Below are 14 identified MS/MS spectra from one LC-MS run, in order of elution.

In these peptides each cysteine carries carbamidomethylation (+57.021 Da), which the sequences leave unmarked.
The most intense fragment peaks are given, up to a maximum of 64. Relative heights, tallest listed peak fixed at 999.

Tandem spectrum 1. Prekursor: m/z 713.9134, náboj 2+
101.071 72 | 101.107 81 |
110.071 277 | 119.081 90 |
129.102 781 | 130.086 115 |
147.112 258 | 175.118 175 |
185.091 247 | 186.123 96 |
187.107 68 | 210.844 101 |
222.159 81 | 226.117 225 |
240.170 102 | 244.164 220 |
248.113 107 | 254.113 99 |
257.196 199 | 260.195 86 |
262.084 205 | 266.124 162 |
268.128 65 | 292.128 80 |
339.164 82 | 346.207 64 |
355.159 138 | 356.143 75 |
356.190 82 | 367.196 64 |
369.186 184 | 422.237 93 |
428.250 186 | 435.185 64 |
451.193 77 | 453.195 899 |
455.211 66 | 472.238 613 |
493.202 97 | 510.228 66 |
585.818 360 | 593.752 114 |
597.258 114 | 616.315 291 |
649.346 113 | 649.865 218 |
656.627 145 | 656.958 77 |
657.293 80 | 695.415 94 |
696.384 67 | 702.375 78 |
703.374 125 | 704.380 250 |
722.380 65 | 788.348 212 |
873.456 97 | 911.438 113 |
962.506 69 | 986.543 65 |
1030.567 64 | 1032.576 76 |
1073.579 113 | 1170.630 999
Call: KKPSIQEEQVIK [99%]
Protein match: Dolichyl-diphosphooligosaccharide--protein glycosyltransferase subunit 2 (LOC116290094, A0A6P8HJS3)
Marked peaks: 147.112: y1 | 260.195: y2 | 873.456: y7 | 986.543: y8 | 1073.579: y9 | 1170.630: y10 | 585.818: y10++ | 649.865: y11++ | 257.196: b2 | 129.102: y1-H2O | 130.086: y1-NH3 | 240.170: b2-NH3 | 101.107: a1 | 101.071: imm Q

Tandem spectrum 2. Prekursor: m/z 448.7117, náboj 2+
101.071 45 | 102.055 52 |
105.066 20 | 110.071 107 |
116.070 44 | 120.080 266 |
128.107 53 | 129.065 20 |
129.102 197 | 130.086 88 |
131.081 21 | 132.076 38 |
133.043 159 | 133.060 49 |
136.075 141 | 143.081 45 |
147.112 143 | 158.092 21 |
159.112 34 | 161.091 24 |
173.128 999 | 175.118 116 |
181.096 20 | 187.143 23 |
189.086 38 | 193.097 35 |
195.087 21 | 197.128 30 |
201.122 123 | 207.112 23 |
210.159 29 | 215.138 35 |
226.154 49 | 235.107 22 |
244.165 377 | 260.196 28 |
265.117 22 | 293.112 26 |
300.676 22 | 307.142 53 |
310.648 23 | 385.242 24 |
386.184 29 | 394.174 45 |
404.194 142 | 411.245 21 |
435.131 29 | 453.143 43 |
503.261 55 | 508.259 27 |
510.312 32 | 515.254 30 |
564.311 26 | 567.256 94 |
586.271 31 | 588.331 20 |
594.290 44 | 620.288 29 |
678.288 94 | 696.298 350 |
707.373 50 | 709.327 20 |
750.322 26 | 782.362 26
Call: SIEYCPK [99%]
Protein match: Deleted in malignant brain tumors 1 protein-like isoform X1 (LOC116300431, A0A6P8IAJ2)
Marked peaks: 147.112: y1 | 244.165: y2 | 404.194: y3 | 567.256: y4 | 696.298: y5 | 201.122: b2 | 129.102: y1-H2O | 130.086: y1-NH3 | 226.154: y2-H2O | 386.184: y3-H2O | 678.288: y5-H2O | 173.128: a2 | 265.117: internal EY-CO | 293.112: internal EY | 435.131: internal EYC-H2O | 453.143: internal EYC | 102.055: imm E | 133.043: imm C(cam) | 136.075: imm Y

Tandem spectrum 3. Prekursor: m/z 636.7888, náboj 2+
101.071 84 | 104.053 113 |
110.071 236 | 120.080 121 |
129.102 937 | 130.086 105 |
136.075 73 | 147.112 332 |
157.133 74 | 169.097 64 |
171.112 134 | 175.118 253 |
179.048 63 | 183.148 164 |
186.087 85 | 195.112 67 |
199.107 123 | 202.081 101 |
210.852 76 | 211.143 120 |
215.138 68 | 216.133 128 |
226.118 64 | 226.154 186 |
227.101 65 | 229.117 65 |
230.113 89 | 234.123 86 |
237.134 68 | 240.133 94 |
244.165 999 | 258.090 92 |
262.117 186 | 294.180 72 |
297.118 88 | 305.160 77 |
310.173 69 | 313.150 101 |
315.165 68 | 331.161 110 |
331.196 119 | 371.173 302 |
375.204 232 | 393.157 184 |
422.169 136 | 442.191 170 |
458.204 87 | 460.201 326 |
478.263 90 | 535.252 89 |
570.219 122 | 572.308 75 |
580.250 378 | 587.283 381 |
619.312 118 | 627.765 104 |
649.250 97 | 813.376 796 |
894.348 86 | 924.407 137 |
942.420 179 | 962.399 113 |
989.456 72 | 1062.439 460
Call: DSKEPEPDMPK [99%]
Marked peaks: 147.112: y1 | 244.165: y2 | 375.204: y3 | 587.283: y5 | 813.376: y7 | 942.420: y8 | 331.161: b3 | 460.201: b4 | 129.102: y1-H2O | 130.086: y1-NH3 | 226.154: y2-H2O | 924.407: y8-H2O | 313.150: b3-H2O | 442.191: b4-H2O | 570.219: internal PEPDM | 104.053: imm M

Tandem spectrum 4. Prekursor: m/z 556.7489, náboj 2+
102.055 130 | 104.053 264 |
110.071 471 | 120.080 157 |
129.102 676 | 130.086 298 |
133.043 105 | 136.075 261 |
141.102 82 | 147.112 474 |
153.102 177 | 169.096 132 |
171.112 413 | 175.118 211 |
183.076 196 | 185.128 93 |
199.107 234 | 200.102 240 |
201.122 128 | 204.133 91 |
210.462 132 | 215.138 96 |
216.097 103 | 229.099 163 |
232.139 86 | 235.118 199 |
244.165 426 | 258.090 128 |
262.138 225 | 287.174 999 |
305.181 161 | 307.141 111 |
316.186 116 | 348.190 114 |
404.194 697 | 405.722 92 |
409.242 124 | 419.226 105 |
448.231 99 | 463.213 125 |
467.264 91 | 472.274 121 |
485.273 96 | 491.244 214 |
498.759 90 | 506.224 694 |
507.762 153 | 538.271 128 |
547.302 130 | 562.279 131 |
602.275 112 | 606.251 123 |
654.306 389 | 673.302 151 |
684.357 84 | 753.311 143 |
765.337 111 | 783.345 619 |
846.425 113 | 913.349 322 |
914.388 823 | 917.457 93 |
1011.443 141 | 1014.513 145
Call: TPMEYGEGTK [99%]
Protein match: RING-type E3 ubiquitin transferase (LOC116300724, A0A6P8IFH1)
Marked peaks: 147.112: y1 | 305.181: y3 | 491.244: y5 | 654.306: y6 | 783.345: y7 | 914.388: y8 | 1011.443: y9 | 506.224: y9++ | 199.107: b2 | 129.102: y1-H2O | 130.086: y1-NH3 | 765.337: y7-H2O | 171.112: a2 | 229.099: internal PM | 102.055: imm E | 104.053: imm M | 136.075: imm Y

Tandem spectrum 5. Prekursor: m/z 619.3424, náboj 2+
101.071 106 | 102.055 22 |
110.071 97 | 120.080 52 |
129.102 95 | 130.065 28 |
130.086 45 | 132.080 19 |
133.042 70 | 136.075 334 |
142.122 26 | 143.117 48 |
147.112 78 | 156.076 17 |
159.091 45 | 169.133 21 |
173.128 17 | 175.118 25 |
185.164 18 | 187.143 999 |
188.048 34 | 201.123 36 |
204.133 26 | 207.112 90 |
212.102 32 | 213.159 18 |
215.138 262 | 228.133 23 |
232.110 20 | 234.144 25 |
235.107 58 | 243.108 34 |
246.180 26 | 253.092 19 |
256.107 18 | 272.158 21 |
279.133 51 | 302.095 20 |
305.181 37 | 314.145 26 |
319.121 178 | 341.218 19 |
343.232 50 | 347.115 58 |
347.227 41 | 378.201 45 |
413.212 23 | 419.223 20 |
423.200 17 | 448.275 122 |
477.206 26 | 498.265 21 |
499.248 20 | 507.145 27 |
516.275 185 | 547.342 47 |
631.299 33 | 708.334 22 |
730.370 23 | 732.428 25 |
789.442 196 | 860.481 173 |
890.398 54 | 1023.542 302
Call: TIYAGNAVTTVK [99%]
Protein match: Electron transfer flavoprotein subunit alpha (LOC116297087, A0A6P8HXJ6)
Marked peaks: 147.112: y1 | 246.180: y2 | 347.227: y3 | 448.275: y4 | 547.342: y5 | 732.428: y7 | 789.442: y8 | 860.481: y9 | 1023.542: y10 | 215.138: b2 | 378.201: b3 | 129.102: y1-H2O | 130.086: y1-NH3 | 187.143: a2 | 173.128: internal VT-CO | 201.123: internal VT | 207.112: internal YA-CO | 235.107: internal YA | 243.108: internal AGN | 272.158: internal AVT | 314.145: internal AGNA | 136.075: imm Y

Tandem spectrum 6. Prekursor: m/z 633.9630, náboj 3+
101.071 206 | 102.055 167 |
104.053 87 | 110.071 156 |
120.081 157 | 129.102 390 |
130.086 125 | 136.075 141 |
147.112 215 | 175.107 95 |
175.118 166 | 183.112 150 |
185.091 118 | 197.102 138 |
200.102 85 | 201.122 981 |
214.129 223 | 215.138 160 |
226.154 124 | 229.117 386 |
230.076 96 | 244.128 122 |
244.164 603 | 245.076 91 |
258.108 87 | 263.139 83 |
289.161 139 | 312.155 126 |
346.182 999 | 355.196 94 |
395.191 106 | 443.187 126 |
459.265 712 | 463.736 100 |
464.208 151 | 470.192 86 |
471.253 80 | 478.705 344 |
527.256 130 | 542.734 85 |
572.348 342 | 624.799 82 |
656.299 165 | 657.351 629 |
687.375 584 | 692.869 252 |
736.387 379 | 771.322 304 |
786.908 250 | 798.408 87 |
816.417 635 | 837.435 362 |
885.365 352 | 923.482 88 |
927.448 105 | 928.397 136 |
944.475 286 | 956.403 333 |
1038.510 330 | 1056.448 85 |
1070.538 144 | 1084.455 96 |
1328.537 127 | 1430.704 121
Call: GRPSEEDNAQEDLLGGGR [99%]
Protein match: Serine/threonine-protein kinase 25-like isoform X1 (LOC116299589, A0A6P8I6D4)
Marked peaks: 175.118: y1 | 289.161: y3 | 346.182: y4 | 459.265: y5 | 572.348: y6 | 687.375: y7 | 816.417: y8 | 944.475: y9 | 214.129: b2 | 527.256: b5 | 656.299: b6 | 771.322: b7 | 885.365: b8 | 443.187: b8++ | 956.403: b9 | 478.705: b9++ | 1084.455: b10 | 542.734: b10++ | 1328.537: b12 | 798.408: y8-H2O | 927.448: y9-NH3 | 463.736: y9-H2O++ | 197.102: b2-NH3 | 470.192: b9-NH3++ | 185.091: internal PS | 200.102: internal AQ | 201.122: internal DL-CO | 229.117: internal DL | 230.076: internal DN | 245.076: internal ED | 258.108: internal QE | 101.071: imm Q | 102.055: imm E

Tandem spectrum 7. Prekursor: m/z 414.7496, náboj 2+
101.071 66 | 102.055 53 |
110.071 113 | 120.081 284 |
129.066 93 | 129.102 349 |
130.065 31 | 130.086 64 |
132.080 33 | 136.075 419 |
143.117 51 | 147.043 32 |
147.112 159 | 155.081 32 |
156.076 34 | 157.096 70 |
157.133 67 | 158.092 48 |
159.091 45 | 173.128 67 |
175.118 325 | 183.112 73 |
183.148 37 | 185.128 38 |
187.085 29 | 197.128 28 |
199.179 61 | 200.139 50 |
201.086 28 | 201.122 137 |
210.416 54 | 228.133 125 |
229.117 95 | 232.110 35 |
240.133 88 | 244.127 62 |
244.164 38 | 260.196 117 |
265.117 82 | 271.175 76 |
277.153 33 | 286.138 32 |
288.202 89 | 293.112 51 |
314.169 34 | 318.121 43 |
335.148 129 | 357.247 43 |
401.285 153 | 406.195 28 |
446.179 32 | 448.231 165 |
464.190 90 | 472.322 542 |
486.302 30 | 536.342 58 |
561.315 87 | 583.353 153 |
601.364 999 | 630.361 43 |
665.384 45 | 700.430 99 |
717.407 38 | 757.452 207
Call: AGVEALIR [99%]
Protein match: 2,4-dienoyl-CoA reductase, mitochondrial-like (LOC116297860, A0A6P8IB98)
Marked peaks: 175.118: y1 | 288.202: y2 | 401.285: y3 | 472.322: y4 | 601.364: y5 | 700.430: y6 | 757.452: y7 | 129.066: b2 | 228.133: b3 | 158.092: y1-NH3 | 271.175: y2-NH3 | 583.353: y5-H2O | 101.071: a2 | 200.139: a3 | 129.102: internal GV-CO | 157.096: internal GV | 157.133: internal AL-CO | 185.128: internal AL | 201.086: internal EA | 201.122: internal VE-CO | 229.117: internal VE | 286.138: internal GVE | 314.169: internal EAL | 102.055: imm E

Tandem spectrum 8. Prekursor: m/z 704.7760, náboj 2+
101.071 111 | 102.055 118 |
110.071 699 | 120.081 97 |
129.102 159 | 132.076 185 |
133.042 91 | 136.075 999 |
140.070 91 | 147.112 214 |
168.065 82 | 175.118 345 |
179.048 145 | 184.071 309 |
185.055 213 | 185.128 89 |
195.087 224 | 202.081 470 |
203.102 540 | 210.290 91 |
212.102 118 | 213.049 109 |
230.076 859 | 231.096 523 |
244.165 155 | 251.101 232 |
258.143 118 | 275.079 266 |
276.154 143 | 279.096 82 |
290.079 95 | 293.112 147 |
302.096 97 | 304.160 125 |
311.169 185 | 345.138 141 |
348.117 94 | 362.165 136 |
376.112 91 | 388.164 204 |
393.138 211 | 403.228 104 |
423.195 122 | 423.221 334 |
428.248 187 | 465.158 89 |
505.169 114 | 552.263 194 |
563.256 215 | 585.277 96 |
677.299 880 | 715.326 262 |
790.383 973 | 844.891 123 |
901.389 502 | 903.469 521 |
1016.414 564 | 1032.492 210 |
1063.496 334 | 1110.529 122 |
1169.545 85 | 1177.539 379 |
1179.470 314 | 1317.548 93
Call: NDYDGEYEFEK [99%]
Protein match: Protein disulfide-isomerase (LOC116295368, A0A6P8I2E5)
Marked peaks: 147.112: y1 | 276.154: y2 | 423.221: y3 | 552.263: y4 | 715.326: y5 | 901.389: y7 | 1016.414: y8 | 1179.470: y9 | 230.076: b2 | 393.138: b3 | 129.102: y1-H2O | 258.143: y2-H2O | 213.049: b2-NH3 | 376.112: b3-NH3 | 202.081: a2 | 302.096: internal DGE | 465.158: internal YDGE | 102.055: imm E | 120.081: imm F | 136.075: imm Y

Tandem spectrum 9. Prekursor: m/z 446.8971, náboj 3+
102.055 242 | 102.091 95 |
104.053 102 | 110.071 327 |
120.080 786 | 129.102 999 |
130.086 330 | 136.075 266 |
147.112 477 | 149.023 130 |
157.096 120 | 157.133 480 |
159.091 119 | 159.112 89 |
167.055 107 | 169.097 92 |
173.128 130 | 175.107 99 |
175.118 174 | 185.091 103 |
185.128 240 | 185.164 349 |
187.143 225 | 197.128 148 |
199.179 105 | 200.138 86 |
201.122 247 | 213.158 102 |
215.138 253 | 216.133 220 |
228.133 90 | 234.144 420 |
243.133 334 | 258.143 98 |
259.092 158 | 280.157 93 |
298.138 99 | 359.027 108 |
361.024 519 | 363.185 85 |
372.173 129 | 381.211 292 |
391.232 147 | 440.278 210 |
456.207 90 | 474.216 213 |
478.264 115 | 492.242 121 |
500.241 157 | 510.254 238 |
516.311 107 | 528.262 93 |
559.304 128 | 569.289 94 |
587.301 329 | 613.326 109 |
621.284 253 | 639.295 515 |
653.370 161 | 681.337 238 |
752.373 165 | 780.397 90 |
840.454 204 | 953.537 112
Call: SKEEILEEFSK [99%]
Protein match: Heterogeneous nuclear ribonucleoprotein R-like (LOC116302305, A0A6P8IKW7)
Marked peaks: 147.112: y1 | 234.144: y2 | 381.211: y3 | 510.254: y4 | 639.295: y5 | 752.373: y6 | 216.133: b2 | 474.216: b4 | 587.301: b5 | 129.102: y1-H2O | 130.086: y1-NH3 | 492.242: y4-H2O | 621.284: y5-H2O | 456.207: b4-H2O | 569.289: b5-H2O | 559.304: a5 | 372.173: internal EEI | 102.055: imm E | 120.080: imm F

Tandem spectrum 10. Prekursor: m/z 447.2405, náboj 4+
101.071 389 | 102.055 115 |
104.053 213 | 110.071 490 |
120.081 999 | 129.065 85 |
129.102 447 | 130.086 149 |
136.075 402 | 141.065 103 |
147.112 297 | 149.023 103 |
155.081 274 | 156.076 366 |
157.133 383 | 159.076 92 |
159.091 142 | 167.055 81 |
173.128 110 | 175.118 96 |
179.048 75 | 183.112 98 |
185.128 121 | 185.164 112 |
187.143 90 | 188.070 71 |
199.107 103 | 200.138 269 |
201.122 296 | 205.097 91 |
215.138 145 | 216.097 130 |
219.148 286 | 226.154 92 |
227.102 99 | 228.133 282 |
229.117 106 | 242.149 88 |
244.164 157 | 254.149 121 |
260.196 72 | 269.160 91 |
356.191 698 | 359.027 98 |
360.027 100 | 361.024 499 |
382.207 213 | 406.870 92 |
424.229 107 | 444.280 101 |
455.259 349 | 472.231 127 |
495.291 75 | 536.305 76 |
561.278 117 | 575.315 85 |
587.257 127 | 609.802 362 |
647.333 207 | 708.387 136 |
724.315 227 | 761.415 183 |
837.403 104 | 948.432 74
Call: NLQVIPGVQIHDMGHK [99%]
Protein match: Acyl-coenzyme A oxidase (LOC116288718, A0A6P8HFP9)
Marked peaks: 147.112: y1 | 472.231: y4 | 587.257: y5 | 724.315: y6 | 837.403: y7 | 561.278: y10++ | 609.802: y11++ | 406.870: y11+++ | 228.133: b2 | 356.191: b3 | 455.259: b4 | 129.102: y1-H2O | 130.086: y1-NH3 | 948.432: y8-NH3 | 200.138: a2 | 254.149: internal PGV | 382.207: internal PGVQ | 495.291: internal PGVQI | 101.071: imm Q | 104.053: imm M | 110.071: imm H

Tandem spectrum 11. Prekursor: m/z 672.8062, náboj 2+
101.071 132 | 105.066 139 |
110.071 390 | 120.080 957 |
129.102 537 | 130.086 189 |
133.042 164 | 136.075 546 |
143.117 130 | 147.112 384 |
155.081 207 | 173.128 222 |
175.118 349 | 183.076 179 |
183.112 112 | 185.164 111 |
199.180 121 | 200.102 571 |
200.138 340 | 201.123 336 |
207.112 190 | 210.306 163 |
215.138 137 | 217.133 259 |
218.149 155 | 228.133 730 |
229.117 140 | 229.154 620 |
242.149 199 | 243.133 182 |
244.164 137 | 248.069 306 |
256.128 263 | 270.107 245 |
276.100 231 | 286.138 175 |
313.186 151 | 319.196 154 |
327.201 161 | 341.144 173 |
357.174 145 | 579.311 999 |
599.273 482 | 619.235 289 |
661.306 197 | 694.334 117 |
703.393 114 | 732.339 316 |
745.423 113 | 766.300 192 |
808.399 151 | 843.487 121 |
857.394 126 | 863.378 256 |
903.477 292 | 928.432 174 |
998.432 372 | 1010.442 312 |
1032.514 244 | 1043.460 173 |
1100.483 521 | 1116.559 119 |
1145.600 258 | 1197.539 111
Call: FPGDAYDPYTAK [99%]
Protein match: beta-N-acetylhexosaminidase (LOC116300345, A0A6P8IAC6)
Marked peaks: 147.112: y1 | 218.149: y2 | 319.196: y3 | 579.311: y5 | 694.334: y6 | 857.394: y7 | 928.432: y8 | 1043.460: y9 | 1100.483: y10 | 1197.539: y11 | 599.273: y11++ | 766.300: b7 | 129.102: y1-H2O | 130.086: y1-NH3 | 200.138: y2-H2O | 201.123: y2-NH3 | 217.133: a2 | 270.107: internal PGD | 341.144: internal PGDA | 619.235: internal PGDAYD | 120.080: imm F | 136.075: imm Y

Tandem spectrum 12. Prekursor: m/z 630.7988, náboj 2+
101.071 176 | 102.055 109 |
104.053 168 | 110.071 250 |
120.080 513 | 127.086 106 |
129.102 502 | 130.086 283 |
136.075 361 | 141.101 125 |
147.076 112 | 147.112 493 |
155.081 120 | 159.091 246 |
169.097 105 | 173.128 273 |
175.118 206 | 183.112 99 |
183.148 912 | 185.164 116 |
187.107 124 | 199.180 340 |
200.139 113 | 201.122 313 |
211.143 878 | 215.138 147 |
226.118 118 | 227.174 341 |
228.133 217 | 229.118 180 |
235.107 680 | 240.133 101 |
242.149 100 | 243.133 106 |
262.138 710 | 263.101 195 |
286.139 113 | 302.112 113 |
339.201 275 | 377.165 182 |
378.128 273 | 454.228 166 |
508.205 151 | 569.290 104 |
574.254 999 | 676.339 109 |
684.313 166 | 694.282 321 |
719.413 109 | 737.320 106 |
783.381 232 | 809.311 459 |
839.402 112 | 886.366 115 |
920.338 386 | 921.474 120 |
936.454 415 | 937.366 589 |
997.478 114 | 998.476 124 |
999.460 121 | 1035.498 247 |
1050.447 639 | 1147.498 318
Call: LPLQDWMDDK [99%]
Marked peaks: 147.112: y1 | 262.138: y2 | 377.165: y3 | 508.205: y4 | 694.282: y5 | 809.311: y6 | 937.366: y7 | 1050.447: y8 | 1147.498: y9 | 574.254: y9++ | 211.143: b2 | 999.460: b8 | 129.102: y1-H2O | 130.086: y1-NH3 | 920.338: y7-NH3 | 183.148: a2 | 242.149: internal LQ | 302.112: internal DW | 339.201: internal PLQ | 454.228: internal PLQD | 101.071: imm Q | 104.053: imm M | 159.091: imm W

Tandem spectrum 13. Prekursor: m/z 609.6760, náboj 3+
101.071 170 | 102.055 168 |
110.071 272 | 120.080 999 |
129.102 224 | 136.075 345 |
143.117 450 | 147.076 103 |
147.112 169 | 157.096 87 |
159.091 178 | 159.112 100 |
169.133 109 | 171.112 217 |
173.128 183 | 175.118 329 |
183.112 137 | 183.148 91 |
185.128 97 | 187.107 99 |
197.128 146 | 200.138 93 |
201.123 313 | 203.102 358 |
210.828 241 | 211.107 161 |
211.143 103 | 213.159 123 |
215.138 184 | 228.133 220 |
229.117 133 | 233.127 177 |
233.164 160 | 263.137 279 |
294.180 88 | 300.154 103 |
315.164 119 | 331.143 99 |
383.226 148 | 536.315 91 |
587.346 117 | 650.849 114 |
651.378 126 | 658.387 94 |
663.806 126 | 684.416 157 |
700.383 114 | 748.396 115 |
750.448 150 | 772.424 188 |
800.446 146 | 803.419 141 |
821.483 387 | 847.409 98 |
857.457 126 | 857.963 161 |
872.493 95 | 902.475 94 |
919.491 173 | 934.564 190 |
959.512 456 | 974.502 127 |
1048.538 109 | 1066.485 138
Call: INSLVNDHLAVYSLIR [99%]
Protein match: 2-oxoglutarate dehydrogenase, mitochondrial (LOC116302567, A0A6P8ILR2)
Marked peaks: 175.118: y1 | 651.378: y5 | 750.448: y6 | 821.483: y7 | 934.564: y8 | 536.315: y9++ | 650.849: y11++ | 700.383: y12++ | 800.446: y14++ | 857.457: y15++ | 228.133: b2 | 315.164: b3 | 211.107: b2-NH3 | 200.138: a2 | 110.071: imm H | 136.075: imm Y | 857.963: y15++ 13C

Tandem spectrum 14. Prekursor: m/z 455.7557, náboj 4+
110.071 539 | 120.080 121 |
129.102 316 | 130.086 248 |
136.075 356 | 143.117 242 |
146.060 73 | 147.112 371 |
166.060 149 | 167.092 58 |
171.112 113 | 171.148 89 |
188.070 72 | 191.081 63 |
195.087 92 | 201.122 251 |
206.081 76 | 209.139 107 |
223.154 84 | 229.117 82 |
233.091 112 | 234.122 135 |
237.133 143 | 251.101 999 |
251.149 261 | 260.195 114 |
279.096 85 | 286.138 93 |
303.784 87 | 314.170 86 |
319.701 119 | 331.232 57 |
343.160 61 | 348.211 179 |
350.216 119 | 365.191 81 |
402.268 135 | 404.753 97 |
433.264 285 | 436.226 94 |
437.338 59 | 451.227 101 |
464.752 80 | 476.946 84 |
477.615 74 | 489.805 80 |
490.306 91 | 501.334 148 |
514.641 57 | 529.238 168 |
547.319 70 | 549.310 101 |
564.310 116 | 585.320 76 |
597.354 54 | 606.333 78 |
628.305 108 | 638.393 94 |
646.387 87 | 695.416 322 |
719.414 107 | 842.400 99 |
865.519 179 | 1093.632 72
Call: DYIHVVDLGLGHVAALK [99%]
Protein match: UDP-glucose 4-epimerase (LOC116288782, A0A6P8H534)
Marked peaks: 147.112: y1 | 260.195: y2 | 331.232: y3 | 402.268: y4 | 501.334: y5 | 638.393: y6 | 319.701: y6++ | 695.416: y7 | 348.211: y7++ | 404.753: y8++ | 865.519: y9 | 433.264: y9++ | 489.805: y10++ | 1093.632: y11 | 547.319: y11++ | 646.387: y13++ | 476.946: y14+++ | 514.641: y15+++ | 279.096: b2 | 529.238: b4 | 628.305: b5 | 842.400: b7 | 129.102: y1-H2O | 130.086: y1-NH3 | 251.101: a2 | 143.117: internal LG-CO | 167.092: internal GH-CO | 171.112: internal LG | 195.087: internal GH | 201.122: internal DL-CO | 209.139: internal HV-CO | 223.154: internal IH-CO | 229.117: internal DL | 237.133: internal HV | 251.149: internal IH | 286.138: internal DLG | 314.170: internal VVD | 350.216: internal IHV | 365.191: internal GLGH | 451.227: internal HVVD | 110.071: imm H | 136.075: imm Y | 490.306: y10++ 13C

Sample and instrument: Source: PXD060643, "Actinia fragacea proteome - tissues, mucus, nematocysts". Biological source: Actinia fragacea. Conditions of this sample: extract: SDT buffer protein extract, trypsin digest. Cleaved with trypsin. Spectra from Q Exactive HF, fragmentation method HCD.